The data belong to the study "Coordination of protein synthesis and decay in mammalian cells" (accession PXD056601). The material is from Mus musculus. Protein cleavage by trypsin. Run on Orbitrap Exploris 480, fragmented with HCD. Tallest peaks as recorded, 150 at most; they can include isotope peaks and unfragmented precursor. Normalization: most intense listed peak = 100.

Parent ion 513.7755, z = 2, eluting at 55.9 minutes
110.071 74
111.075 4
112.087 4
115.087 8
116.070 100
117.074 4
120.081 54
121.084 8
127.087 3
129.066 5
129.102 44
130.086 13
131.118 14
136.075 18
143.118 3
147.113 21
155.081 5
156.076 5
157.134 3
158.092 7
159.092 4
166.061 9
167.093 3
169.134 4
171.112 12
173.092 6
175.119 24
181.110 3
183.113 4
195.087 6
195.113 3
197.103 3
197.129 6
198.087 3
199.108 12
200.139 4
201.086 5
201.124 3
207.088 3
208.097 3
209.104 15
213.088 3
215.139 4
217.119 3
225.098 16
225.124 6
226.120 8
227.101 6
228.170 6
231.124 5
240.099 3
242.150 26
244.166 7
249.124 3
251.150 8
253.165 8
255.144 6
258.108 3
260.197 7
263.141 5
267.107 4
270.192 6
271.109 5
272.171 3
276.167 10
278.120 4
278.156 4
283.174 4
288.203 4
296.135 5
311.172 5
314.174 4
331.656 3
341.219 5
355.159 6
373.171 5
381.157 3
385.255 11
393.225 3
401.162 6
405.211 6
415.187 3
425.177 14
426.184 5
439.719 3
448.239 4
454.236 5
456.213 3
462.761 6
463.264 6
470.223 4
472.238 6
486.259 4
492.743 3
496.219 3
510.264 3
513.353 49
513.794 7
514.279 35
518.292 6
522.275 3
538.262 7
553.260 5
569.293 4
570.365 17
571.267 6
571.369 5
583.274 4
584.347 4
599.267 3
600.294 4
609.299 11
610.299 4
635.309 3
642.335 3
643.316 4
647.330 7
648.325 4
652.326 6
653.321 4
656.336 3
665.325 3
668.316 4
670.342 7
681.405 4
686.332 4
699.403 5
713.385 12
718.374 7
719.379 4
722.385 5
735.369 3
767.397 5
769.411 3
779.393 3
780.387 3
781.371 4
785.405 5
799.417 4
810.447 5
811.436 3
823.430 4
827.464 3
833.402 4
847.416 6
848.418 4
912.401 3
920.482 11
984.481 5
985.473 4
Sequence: IQVKDEPTP
Match confidence: 99%
Precursor error: -2.8 ppm
Cleavages seen: 6 of 8
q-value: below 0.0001
Order not shown by the fragments: I1-Q2, K4-D5
Fragment ions:
| m/z | ion |
|---|---|
| 116.070 | y1 |
| 242.150 | b2 |
| 199.108 | y2-H2O |
| 713.385 | b6 |
| 225.124 | b2-NH3 |
| 472.238 | internal-VKDE |
| 341.219 | b3 |
| 810.447 | b7 |
| 785.405 | y7 |
| 767.397 | y7-H2O |
| 373.171 | internal-KDE |
| 314.174 | y3 |
| 686.332 | y6 |
| 470.223 | internal-KDEP |
| 668.316 | y6-H2O |
| 584.347 | b5 |
| 117.074 | y1 isotope |
| 448.239 | y8-H2O^2 |
| 217.119 | y2 |